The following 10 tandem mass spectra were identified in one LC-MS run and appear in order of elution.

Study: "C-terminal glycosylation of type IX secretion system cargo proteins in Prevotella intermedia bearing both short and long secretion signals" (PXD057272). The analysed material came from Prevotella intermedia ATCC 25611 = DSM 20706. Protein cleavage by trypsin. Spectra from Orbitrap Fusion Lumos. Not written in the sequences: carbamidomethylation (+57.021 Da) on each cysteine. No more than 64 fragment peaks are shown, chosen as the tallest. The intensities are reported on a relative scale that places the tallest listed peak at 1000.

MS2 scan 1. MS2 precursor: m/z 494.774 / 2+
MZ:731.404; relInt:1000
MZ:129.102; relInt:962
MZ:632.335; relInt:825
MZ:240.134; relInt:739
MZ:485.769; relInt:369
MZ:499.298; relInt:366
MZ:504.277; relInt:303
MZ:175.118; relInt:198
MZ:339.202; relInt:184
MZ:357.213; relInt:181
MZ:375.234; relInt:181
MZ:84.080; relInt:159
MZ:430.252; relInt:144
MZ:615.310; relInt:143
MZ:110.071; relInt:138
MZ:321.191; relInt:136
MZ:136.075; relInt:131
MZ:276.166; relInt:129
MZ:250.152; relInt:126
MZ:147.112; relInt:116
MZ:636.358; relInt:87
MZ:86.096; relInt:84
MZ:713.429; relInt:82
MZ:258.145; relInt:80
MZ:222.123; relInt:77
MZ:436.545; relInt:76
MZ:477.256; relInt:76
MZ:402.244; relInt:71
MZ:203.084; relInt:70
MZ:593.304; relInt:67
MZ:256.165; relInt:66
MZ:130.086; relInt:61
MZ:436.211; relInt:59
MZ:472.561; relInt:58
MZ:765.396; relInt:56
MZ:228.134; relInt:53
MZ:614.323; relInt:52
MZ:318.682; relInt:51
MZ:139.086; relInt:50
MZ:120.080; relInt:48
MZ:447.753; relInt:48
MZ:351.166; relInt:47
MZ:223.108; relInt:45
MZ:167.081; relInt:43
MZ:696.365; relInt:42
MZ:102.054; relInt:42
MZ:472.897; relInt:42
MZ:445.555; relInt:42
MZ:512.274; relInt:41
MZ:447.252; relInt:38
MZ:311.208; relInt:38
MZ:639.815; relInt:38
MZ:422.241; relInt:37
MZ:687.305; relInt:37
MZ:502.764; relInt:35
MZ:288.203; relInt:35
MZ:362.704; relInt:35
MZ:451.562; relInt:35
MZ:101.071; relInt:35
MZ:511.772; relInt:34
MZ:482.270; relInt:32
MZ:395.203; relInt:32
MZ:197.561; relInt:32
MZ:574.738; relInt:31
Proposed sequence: EKVQESLR (0.99)
Peaks accounted for: imm K-NH3 = 84.080 | imm L/I = 86.096 | imm Q = 101.071 | a1 = 102.054 | y1 = 175.118 | int VQ = 228.134 | b2-H2O = 240.134 | b2 = 258.145 | y2 = 288.203 | b3-H2O = 339.202 | b3 = 357.213 | y3 = 375.234 | y7^2 = 430.252 | prec-H2O^2 = 485.769 | y4 = 504.277 | y5-NH3 = 615.310 | y5 = 632.335 | y6 = 731.404
Likely co-fragmented peptide: M(ox)M(ox)YEKEHPNIR, charge 3, m/z 493.89; its peaks: y3 = 402.244 | y4 = 499.298 | y5 = 636.358 | y6 = 765.396

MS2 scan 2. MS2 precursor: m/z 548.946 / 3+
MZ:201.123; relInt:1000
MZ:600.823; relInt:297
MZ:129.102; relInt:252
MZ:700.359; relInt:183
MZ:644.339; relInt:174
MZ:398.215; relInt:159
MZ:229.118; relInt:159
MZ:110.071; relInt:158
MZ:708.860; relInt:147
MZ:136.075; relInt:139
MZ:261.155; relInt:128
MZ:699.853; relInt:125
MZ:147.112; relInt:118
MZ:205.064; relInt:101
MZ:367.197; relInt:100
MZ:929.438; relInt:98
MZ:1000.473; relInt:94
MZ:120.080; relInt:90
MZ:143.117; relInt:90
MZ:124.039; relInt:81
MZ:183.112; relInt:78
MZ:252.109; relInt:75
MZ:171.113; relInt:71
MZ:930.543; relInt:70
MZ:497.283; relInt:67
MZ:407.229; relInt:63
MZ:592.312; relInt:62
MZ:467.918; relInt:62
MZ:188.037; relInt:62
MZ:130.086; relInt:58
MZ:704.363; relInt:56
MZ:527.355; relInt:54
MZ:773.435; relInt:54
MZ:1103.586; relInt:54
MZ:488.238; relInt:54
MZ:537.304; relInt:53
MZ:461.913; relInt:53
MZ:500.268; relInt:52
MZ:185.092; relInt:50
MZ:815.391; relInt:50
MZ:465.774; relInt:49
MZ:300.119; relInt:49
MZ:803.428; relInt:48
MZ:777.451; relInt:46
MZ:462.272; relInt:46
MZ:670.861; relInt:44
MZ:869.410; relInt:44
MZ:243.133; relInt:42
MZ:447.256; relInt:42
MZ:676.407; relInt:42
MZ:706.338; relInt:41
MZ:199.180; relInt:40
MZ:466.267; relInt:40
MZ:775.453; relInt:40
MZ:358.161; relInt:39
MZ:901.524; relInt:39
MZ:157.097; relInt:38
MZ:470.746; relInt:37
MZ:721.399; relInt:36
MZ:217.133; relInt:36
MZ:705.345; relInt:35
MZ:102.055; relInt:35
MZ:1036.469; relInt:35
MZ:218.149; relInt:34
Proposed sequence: DLESPSDKYLVHNK (0.99)
Peaks accounted for: imm E = 102.055 | imm H = 110.071 | y1-H2O = 129.102 | y1-NH3 = 130.086 | imm Y = 136.075 | y1 = 147.112 | int SP-CO = 157.097 | int SP = 185.092 | a2 = 201.123 | b2 = 229.118 | int LE = 243.133 | int HN = 252.109 | y2 = 261.155 | int PSD = 300.119 | b3 = 358.161 | y3 = 398.215 | y4 = 497.283 | y8-NH3^2 = 500.268 | y10-NH3^2 = 592.312 | y10^2 = 600.823 | y11^2 = 644.339 | y12-H2O^2 = 699.853 | y12-H2O^2 13C = 700.359 | int PSDKYL = 704.363 | y12^2 = 708.860 | y6 = 773.435 | y7 = 901.524 | y9 = 1103.586

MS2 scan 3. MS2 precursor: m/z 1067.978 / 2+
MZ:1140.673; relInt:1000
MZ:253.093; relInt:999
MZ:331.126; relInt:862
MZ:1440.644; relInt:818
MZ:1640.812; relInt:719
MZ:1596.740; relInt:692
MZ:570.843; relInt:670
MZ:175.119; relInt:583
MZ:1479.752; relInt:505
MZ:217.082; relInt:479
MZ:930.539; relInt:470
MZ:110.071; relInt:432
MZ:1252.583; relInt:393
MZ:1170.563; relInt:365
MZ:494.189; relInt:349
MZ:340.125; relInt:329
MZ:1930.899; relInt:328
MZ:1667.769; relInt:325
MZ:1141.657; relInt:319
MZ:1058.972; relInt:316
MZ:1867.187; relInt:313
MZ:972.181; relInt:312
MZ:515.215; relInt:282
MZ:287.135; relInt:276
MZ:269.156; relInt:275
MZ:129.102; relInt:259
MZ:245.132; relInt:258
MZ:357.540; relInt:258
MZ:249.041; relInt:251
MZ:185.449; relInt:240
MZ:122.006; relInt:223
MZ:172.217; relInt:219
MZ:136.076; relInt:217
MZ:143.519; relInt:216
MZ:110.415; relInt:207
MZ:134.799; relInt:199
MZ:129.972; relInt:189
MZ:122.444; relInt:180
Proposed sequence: HDSQAGVGMGQELTEYEQR (0.90)
Peaks accounted for: imm H = 110.071 | imm Y = 136.076 | y1 = 175.119 | b2 = 253.093 | int SQA = 287.135 | int DSQ = 331.126 | b3 = 340.125 | prec-H2O^2 = 1058.972 | y10 = 1252.583 | y12 = 1440.644 | y14 = 1596.740 | y15 = 1667.769

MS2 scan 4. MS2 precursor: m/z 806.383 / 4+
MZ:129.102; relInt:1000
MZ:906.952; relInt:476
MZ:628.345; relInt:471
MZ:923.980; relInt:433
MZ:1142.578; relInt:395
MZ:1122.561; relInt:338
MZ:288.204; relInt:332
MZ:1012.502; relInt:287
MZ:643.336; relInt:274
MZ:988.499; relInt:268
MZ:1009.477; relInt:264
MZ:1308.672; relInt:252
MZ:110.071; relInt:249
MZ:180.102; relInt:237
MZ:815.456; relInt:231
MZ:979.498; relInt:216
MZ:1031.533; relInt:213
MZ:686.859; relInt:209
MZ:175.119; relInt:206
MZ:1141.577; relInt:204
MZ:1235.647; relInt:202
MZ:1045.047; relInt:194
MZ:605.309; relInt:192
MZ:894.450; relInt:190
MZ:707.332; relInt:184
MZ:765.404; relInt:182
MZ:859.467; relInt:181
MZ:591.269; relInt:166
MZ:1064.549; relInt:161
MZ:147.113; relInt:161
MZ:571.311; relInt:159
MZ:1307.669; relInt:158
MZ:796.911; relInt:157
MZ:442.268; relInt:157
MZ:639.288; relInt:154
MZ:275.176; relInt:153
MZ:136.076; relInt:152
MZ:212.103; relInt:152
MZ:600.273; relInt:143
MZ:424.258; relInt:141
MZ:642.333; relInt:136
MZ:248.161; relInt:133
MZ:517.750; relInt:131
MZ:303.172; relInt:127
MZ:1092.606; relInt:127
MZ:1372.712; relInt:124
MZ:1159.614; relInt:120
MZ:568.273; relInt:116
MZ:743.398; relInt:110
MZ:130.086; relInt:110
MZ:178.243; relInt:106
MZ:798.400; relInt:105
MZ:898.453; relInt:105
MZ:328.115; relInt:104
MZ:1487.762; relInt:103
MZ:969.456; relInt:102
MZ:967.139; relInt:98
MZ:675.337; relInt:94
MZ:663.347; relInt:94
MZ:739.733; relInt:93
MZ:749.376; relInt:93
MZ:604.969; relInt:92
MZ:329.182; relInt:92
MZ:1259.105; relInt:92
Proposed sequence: LM(ox)ATHHPFTM(ox)PNPDDLHLLDEHPEQVR (0.90)
Peaks accounted for: imm H = 110.071 | y1 = 175.119 | int PDD = 328.115 | b9-H2O^2 = 517.750 | b10-H2O^2 = 591.269 | b10^2 = 600.273 | y15^3 = 604.969 | y5 = 628.345 | b6-CH4SO = 643.336 | y17^3 = 675.337 | y11^2 = 686.859 | b6 = 707.332 | y12^2 = 743.398 | y6 = 765.404 | y7 = 894.450 | y15^2 = 906.952 | b9-CH4SO = 988.499 | y8 = 1009.477 | y17^2 = 1012.502 | y9 = 1122.561 | y10 = 1235.647 | y11 = 1372.712

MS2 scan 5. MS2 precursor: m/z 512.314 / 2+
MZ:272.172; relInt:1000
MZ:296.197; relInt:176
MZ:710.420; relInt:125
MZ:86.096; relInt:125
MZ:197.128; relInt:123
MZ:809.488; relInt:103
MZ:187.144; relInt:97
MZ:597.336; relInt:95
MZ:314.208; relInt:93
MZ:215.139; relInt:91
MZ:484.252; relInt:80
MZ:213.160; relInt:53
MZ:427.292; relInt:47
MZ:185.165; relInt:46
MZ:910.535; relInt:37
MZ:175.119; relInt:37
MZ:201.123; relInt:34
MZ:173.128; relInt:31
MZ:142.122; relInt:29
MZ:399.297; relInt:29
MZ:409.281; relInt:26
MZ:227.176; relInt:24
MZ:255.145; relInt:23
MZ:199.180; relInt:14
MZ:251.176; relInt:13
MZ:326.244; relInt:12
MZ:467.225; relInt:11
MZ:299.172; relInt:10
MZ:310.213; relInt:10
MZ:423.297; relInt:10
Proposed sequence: ITVILPDPR (0.99)
Peaks accounted for: imm L/I = 86.096 | int TV-CO = 173.128 | y1 = 175.119 | int VI-CO = 185.165 | a2 = 187.144 | b2-H2O = 197.128 | int IL-CO = 199.180 | int TV = 201.123 | int VI = 213.160 | b2 = 215.139 | int IL = 227.176 | y2-NH3 = 255.145 | y2 = 272.172 | b3-H2O = 296.197 | y5^2 = 299.172 | b3 = 314.208 | int VIL = 326.244 | a4 = 399.297 | b4-H2O = 409.281 | int VILP = 423.297 | b4 = 427.292 | y4-NH3 = 467.225 | y4 = 484.252 | y5 = 597.336 | y6 = 710.420 | y7 = 809.488 | y8 = 910.535

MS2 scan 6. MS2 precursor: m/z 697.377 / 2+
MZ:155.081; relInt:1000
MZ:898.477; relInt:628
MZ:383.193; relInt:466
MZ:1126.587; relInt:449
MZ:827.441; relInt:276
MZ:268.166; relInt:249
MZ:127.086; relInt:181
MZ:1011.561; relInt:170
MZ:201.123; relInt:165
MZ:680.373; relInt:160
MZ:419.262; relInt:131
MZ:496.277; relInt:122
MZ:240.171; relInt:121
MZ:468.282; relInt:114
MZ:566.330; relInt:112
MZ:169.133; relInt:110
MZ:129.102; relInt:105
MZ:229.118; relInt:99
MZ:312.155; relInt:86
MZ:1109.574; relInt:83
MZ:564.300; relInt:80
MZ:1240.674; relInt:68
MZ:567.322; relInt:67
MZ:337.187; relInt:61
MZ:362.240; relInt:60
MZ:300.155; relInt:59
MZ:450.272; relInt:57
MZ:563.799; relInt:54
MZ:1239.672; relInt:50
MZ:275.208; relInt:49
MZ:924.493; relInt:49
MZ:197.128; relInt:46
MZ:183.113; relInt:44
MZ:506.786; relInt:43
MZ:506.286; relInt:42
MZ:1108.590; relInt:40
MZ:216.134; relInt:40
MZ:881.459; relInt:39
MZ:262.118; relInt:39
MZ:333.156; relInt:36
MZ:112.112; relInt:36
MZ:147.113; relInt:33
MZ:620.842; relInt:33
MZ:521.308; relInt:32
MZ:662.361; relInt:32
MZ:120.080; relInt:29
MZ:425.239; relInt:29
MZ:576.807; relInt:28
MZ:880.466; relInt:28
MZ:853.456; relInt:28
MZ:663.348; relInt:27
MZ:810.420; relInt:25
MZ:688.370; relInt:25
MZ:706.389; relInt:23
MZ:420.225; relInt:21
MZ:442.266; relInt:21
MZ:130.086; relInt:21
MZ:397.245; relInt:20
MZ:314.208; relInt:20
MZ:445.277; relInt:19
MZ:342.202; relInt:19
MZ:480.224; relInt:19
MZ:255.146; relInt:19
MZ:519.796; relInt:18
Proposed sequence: IGWLAFRSCRK (0.90)
Peaks accounted for: imm F = 120.080 | y1-H2O = 129.102 | y1-NH3 = 130.086 | y1 = 147.113 | b6 = 688.370 | y5 = 706.389 | y6 = 853.456 | y7 = 924.493

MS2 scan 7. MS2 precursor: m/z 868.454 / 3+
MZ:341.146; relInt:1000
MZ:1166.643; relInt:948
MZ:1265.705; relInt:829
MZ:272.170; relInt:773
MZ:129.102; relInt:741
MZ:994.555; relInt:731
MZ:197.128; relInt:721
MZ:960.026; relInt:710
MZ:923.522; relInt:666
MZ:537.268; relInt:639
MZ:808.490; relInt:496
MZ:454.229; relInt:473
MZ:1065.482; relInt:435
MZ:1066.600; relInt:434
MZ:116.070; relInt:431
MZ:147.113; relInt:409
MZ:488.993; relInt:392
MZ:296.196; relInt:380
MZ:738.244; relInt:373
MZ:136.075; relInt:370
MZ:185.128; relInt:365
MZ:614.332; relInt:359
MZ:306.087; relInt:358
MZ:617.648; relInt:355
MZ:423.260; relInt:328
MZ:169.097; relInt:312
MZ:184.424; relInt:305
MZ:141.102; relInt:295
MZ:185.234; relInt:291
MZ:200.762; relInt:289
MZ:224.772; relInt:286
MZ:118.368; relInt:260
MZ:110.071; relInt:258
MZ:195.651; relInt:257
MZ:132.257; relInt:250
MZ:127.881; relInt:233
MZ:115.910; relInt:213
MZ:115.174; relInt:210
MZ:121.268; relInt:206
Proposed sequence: LAENDQPAGDLTVITAADGKTVYLK (0.90)
Peaks accounted for: y1-H2O = 129.102 | imm Y = 136.075 | y1 = 147.113 | b2 = 185.128 | int DQP = 341.146 | y3 = 423.260 | int PAGDL = 454.229 | y7 = 808.490 | y8 = 923.522 | y9 = 994.555 | y11 = 1166.643

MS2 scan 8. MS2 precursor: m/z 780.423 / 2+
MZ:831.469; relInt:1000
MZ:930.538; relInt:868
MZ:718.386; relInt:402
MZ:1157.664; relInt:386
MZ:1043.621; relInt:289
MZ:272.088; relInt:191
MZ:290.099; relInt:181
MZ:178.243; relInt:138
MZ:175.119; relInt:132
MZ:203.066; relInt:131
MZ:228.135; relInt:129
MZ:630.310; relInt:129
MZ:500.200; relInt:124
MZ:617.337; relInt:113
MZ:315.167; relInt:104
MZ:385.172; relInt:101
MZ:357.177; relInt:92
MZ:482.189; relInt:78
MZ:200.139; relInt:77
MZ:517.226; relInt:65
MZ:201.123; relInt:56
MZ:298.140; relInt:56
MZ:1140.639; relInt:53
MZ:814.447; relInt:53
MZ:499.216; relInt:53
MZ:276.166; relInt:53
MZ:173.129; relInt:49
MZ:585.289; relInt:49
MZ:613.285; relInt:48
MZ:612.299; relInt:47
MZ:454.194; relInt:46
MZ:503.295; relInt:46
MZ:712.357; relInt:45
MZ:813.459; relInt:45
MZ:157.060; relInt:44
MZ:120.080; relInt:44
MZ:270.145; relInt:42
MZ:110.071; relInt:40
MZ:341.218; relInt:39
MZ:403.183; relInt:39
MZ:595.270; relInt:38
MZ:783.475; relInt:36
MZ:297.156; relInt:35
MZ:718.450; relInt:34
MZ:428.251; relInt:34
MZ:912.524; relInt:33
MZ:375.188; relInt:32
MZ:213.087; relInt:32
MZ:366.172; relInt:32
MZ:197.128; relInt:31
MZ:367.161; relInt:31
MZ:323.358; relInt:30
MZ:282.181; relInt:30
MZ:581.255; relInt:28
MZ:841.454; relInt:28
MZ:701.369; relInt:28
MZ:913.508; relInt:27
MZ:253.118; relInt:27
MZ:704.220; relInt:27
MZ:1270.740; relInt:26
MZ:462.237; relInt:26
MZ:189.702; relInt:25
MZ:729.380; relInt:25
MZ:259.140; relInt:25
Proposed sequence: SDSLNLVLTNNLTR (0.99)
Peaks accounted for: int SL-CO = 173.129 | y1 = 175.119 | int LN-CO = 200.139 | int SL = 201.123 | b2 = 203.066 | int LN = 228.135 | y2-NH3 = 259.140 | b3-H2O = 272.088 | y2 = 276.166 | b3 = 290.099 | int SLN-H2O = 297.156 | int SLN = 315.167 | int LNL = 341.218 | a4 = 375.188 | b4-H2O = 385.172 | b4 = 403.183 | int SLNL = 428.251 | b5-H2O = 499.216 | b5-NH3 = 500.200 | y4 = 503.295 | b5 = 517.226 | b6-H2O = 612.299 | b6-NH3 = 613.285 | y5 = 617.337 | b6 = 630.310 | b7-NH3 = 712.357 | y6 = 718.386 | b7 = 729.380 | y7-H2O = 813.459 | y7-NH3 = 814.447 | y7 = 831.469 | y8-H2O = 912.524 | y8-NH3 = 913.508 | y8 = 930.538 | y9 = 1043.621 | y10-NH3 = 1140.639 | y10 = 1157.664 | y11 = 1270.740

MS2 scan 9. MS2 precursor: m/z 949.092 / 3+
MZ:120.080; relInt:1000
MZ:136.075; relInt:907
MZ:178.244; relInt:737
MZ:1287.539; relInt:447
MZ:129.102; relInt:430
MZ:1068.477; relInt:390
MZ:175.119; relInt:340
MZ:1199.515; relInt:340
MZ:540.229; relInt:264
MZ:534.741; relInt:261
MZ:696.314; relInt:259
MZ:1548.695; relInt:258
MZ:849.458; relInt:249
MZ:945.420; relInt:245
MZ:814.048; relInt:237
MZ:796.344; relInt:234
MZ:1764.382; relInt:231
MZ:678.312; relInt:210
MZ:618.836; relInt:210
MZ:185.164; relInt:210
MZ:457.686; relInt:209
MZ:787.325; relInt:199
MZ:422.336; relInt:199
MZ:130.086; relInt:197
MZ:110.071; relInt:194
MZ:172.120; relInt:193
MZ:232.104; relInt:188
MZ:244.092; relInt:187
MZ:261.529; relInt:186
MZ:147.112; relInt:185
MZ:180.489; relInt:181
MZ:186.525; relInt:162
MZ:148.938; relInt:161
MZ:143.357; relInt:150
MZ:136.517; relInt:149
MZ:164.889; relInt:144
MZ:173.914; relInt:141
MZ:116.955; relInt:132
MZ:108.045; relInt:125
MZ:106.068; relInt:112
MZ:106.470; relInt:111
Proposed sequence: LHGCIDGIDSMVLFPSDYDGLYDDK (0.90)
Peaks accounted for: imm H = 110.071 | imm F = 120.080 | y1-H2O = 129.102 | y1-NH3 = 130.086 | imm Y = 136.075 | y1 = 147.112 | b10^2 = 534.741 | y4 = 540.229 | b6 = 696.314 | b10 = 1068.477 | b11 = 1199.515 | y11 = 1287.539

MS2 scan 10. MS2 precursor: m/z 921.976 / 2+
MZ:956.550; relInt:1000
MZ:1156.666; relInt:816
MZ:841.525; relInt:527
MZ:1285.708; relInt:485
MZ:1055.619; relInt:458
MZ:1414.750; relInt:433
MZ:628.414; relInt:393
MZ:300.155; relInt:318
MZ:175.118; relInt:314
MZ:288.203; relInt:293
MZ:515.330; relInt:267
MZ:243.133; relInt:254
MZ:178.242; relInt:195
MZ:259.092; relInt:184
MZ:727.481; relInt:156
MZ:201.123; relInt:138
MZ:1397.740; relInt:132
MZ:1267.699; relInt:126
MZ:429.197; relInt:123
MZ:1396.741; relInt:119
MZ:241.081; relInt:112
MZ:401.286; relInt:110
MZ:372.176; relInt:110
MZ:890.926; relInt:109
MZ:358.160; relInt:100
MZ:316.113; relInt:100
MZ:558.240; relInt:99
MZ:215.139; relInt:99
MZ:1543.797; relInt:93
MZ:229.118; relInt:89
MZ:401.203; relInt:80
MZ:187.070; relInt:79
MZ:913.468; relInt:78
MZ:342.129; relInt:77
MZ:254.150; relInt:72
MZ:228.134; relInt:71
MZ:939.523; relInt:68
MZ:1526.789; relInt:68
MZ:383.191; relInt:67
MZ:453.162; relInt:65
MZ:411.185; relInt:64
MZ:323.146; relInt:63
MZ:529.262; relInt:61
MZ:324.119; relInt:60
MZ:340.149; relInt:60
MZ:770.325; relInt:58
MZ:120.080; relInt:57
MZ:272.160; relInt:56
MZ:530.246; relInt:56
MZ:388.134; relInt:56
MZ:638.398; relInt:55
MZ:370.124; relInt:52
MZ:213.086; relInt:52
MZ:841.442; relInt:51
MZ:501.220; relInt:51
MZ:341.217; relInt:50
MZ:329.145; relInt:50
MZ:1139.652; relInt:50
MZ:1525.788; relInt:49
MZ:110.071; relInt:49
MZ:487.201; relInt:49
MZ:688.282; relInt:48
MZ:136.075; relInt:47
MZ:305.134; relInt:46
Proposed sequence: ADLEEETVDNVLNILR (0.99)
Peaks accounted for: y1 = 175.118 | b2 = 187.070 | int TV = 201.123 | int LE-CO = 215.139 | int LN = 228.134 | int DL = 229.118 | int EE-H2O = 241.081 | int LE = 243.133 | int EE = 259.092 | a3 = 272.160 | y2 = 288.203 | b3 = 300.155 | int VDN = 329.145 | int DLE-H2O = 340.149 | int LNI = 341.217 | int DLE = 358.160 | int EEE-H2O = 370.124 | int LEE = 372.176 | int EEE = 388.134 | a4 = 401.203 | y3 = 401.286 | b4-H2O = 411.185 | b4 = 429.197 | int DLEE = 487.201 | int LEEE = 501.220 | y4 = 515.330 | a5 = 530.246 | b5 = 558.240 | y5 = 628.414 | y6 = 727.481 | b7-H2O = 770.325 | y7 = 841.525 | prec-NH3^2 = 913.468 | y8-NH3 = 939.523 | y8 = 956.550 | y9 = 1055.619 | y10 = 1156.666 | y11-H2O = 1267.699 | y11 = 1285.708 | y12-H2O = 1396.741 | y12-H2O 13C = 1397.740 | y12 = 1414.750 | y13-H2O = 1525.788 | y13-H2O 13C = 1526.789 | y13 = 1543.797